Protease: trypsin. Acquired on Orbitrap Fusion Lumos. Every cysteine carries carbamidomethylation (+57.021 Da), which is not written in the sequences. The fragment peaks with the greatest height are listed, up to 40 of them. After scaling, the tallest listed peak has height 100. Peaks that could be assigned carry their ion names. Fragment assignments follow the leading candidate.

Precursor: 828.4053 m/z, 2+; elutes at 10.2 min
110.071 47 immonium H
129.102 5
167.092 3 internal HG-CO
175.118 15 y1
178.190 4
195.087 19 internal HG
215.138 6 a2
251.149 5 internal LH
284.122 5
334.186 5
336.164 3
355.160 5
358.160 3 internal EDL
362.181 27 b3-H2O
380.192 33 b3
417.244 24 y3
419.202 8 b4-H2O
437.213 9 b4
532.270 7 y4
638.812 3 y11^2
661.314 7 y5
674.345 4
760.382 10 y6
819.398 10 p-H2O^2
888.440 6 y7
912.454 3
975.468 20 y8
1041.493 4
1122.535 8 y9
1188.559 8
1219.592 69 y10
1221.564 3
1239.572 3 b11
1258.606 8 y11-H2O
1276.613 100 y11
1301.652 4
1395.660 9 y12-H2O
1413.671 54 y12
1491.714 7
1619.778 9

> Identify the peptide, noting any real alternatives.
#1 ELHGPFSQVEDLER: secure, 99%

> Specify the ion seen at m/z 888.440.
Peak m/z 888.440 -> y7: the last 7 residues (QVEDLER), charge 1+.